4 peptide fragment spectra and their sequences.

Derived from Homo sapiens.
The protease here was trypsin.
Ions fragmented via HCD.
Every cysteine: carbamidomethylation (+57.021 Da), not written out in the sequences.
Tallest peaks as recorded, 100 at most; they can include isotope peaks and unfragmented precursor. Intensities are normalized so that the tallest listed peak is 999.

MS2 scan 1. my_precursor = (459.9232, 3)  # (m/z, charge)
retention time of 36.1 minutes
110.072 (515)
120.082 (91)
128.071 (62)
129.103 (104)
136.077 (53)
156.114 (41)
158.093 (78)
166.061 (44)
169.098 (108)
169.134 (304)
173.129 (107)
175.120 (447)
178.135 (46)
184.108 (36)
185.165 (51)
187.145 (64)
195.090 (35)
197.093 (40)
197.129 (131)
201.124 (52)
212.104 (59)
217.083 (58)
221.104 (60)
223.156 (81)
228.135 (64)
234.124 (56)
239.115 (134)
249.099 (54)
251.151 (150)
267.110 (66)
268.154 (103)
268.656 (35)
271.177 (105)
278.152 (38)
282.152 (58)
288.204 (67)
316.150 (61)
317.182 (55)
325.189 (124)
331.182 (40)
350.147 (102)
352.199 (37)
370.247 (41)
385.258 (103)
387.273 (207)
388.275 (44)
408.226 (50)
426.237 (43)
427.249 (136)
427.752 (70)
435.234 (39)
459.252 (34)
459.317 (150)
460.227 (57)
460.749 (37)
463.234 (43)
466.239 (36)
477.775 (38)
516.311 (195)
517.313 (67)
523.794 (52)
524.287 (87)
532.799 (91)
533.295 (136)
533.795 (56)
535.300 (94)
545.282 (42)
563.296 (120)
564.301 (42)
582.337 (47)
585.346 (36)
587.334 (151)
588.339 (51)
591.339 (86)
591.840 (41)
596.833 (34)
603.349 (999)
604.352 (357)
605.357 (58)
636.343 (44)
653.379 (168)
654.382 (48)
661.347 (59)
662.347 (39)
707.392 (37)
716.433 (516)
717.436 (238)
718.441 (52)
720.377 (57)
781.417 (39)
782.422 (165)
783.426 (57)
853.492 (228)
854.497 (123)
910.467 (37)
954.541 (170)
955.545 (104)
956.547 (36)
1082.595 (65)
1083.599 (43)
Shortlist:
* (ac)-GPVQTHISEVIR (confidence 99%)
Stretches of unproven order: G1-P2
Identified fragments: 175.120: y1 +R, 288.204: y2 +I, 387.273: y3 +V, 516.311: y4 +E, 603.349: y5 +S, 716.433: y6 +I, 853.492: y7 +H, 427.249: y7^2, 954.541: y8 +T, 477.775: y8^2, 1082.595: y9 +Q, 591.339: y10^2 +V, 197.093: b2 +(ac)-GP, 158.093: y1-17, 271.177: y2-17, 370.247: y3-17, 532.799: y9-18^2, 533.295: y9-17^2, 582.337: y10-18^2, 278.152: b3-18, 169.098: a2, 169.134: int PV-28, 173.129: int IS-28, 197.129: int PV, 201.124: int IS, 217.083: int SE, 221.104: int TH-18, 223.156: int HI-28, 228.135: int VQ, 239.115: int TH, 251.151: int HI, 316.150: int SEV, 325.189: int PVQ, 352.199: int THI, 426.237: int PVQT, 466.239: int VQTH, 563.296: int PVQTH, 110.072: imm H, 388.275: y3 iso1, 427.752: y7^2 iso1, 517.313: y4 iso1, 533.795: y9-17^2 iso1, 564.301: int PVQTH iso1, 591.840: y10^2 iso1, 604.352: y5 iso1, 605.357: y5 iso2, 717.436: y6 iso1, 718.441: y6 iso2, 854.497: y7 iso1, 955.545: y8 iso1, 956.547: y8 iso2, 1083.599: y9 iso1

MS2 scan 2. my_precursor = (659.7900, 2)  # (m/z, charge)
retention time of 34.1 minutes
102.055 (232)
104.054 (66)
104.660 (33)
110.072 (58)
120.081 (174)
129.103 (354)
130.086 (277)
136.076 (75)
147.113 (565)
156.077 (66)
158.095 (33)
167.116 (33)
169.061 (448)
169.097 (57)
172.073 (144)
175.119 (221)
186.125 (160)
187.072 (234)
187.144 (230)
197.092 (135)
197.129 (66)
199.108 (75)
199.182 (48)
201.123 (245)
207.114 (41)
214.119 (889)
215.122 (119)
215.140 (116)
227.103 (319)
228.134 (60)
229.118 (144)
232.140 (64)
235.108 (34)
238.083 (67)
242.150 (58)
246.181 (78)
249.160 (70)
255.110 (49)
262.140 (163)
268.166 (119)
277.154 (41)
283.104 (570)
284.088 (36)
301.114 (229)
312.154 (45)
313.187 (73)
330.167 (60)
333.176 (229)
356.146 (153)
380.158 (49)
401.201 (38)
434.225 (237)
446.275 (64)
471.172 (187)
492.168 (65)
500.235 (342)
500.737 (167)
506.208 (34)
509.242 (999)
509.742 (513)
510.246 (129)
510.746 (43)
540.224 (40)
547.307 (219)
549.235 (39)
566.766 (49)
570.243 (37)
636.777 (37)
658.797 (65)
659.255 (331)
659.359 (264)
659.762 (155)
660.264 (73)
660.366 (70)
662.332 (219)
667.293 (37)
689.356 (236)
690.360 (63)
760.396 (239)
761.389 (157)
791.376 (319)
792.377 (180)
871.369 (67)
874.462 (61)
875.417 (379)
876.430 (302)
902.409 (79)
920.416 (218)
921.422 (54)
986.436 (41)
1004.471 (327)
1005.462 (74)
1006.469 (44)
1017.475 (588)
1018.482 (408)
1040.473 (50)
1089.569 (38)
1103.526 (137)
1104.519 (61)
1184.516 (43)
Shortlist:
* EGNPEEDLTADK via the M+1 peak (confidence 90%)
Stretches of unproven order: E1-G2
Identified fragments: 147.113: y1 +K, 262.140: y2 +D, 333.176: y3 +A, 434.225: y4 +T, 547.307: y5 +L, 662.332: y6 +D, 791.376: y7 +E, 920.416: y8 +E, 1017.475: y9 +P, 509.242: y9^2, 187.072: b2 +EG, 301.114: b3 +N, 129.103: y1-18, 130.086: y1-17, 902.409: y8-18, 500.235: y9-18^2, 169.061: b2-18, 283.104: b3-18, 284.088: b3-17, 380.158: b4-18, 102.055: a1, 172.073: int GN, 187.144: int LT-28, 197.129: int LT-18, 199.108: int PE-28, 201.123: int DL-28, 215.140: int LT, 227.103: int PE, 229.118: int DL, 312.154: int DLT-18, 330.167: int DLT, 356.146: int PEE, 401.201: int DLTA, 471.172: int PEED, 500.737: y9-18^2 iso1, 509.742: y9^2 iso1, 510.246: y9^2 iso2, 510.746: y9^2 iso3, 792.377: y7 iso1, 921.422: y8 iso1, 1018.482: y9 iso1

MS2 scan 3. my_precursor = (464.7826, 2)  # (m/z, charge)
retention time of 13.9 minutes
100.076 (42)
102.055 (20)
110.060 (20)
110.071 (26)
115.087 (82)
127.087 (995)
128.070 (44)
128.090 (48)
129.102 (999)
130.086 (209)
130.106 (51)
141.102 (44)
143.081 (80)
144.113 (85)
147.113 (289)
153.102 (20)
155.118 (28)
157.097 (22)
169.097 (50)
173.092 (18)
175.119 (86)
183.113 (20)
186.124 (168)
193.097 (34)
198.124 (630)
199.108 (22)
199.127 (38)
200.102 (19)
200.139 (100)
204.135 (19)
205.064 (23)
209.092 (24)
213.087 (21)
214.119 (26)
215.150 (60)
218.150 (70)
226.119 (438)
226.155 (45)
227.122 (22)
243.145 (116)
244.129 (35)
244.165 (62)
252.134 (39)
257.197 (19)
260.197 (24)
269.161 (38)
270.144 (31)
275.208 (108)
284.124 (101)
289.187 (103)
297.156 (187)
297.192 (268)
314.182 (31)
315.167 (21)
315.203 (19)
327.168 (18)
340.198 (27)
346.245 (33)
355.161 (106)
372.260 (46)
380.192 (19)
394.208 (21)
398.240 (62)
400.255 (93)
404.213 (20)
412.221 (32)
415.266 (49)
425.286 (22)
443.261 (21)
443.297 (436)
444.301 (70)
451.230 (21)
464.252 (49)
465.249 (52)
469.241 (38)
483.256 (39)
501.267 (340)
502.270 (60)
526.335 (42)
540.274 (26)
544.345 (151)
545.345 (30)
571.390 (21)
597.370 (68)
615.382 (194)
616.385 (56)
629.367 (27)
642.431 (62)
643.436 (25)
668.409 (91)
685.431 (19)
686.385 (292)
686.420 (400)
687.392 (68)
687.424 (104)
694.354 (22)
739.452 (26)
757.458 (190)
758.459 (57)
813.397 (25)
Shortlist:
* (carb)-KAAATPAKK (confidence 98%)
Stretches of unproven order: none
Identified fragments: 147.113: y1 +K, 275.208: y2 +K, 346.245: y3 +A, 443.297: y4 +P, 544.345: y5 +T, 615.382: y6 +A, 686.420: y7 +A, 757.458: y8 +A, 243.145: b2 +(carb)-KA, 314.182: b3 +A, 129.102: y1-18, 130.086: y1-17, 257.197: y2-18, 425.286: y4-18, 526.335: y5-18, 597.370: y6-18, 668.409: y7-18, 739.452: y8-18, 226.119: b2-17, 297.156: b3-17, 469.241: b5-17, 144.113: a1, 215.150: a2, 214.119: int AAA, 244.129: int AAT, 252.134: int ATP-18, 270.144: int ATP, 297.192: int PAK, 315.167: int AAAT, 398.240: int TPAK, 130.106: y1-18 iso1, 227.122: b2-17 iso1, 444.301: y4 iso1, 545.345: y5 iso1, 616.385: y6 iso1, 687.424: y7 iso1, 758.459: y8 iso1

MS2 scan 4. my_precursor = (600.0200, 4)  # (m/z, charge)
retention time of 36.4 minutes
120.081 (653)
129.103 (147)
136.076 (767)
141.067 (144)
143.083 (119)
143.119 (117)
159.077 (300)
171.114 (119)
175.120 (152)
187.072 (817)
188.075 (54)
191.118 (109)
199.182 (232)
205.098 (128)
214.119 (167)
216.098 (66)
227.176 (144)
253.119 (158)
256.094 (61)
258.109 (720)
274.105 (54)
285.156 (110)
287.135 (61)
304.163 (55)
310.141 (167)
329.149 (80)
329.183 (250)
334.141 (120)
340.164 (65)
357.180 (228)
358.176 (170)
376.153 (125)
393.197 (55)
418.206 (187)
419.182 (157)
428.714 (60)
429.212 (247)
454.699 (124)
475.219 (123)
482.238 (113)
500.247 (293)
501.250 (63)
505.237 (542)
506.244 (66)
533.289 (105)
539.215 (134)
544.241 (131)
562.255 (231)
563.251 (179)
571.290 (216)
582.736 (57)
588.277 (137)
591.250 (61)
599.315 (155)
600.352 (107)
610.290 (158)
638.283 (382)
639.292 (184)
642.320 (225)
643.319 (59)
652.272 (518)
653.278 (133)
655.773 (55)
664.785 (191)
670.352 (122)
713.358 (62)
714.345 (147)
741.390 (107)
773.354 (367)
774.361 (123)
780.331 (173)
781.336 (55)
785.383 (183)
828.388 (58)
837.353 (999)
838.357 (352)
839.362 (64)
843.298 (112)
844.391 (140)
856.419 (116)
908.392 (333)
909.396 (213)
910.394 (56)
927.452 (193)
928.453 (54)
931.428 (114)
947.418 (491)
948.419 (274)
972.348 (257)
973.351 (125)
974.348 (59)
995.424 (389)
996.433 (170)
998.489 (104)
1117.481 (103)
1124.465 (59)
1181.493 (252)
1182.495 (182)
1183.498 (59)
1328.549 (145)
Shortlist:
* GEAVAASGAAAAAAFGESAGQM(ox)SNER (confidence 90%)
Stretches of unproven order: G1-E2, A5-A9
Identified fragments: 175.120: y1 +R, 304.163: y2 +E, 418.206: y3 +N, 505.237: y4 +S, 253.119: y4^2, 652.272: y5 +M(ox), 780.331: y6 +Q, 837.353: y7 +G, 419.182: y7^2, 908.392: y8 +A, 454.699: y8^2, 995.424: y9 +S, 1124.465: y10 +E, 1181.493: y11 +G, 591.250: y11^2, 1328.549: y12 +F, 664.785: y12^2, 187.072: b2 +GE, 258.109: b3 +A, 357.180: b4 +V, 714.345: b9, 785.383: b10 +A, 856.419: b11 +A, 927.452: b12 +A, 998.489: b13 +A, 287.135: y2-17, 588.277: y5-64, 773.354: y7-64, 844.391: y8-64, 931.428: y9-64, 582.736: y11-17^2, 655.773: y12-18^2, 159.077: a2, 329.183: a4, 143.083: int AA, 143.119: int AV-28, 171.114: int AV, 205.098: int FG, 214.119: int AAA, 216.098: int ASG, 256.094: int GES-18, 274.105: int GES, 285.156: int AAAA, 334.141: int FGE, 120.081: imm F, 188.075: b2 iso1, 506.244: y4 iso1, 653.278: y5 iso1, 774.361: y7-64 iso1, 781.336: y6 iso1, 838.357: y7 iso1, 839.362: y7 iso2, 909.396: y8 iso1, 910.394: y8 iso2, 928.453: b12 iso1, 996.433: y9 iso1, 1182.495: y11 iso1, 1183.498: y11 iso2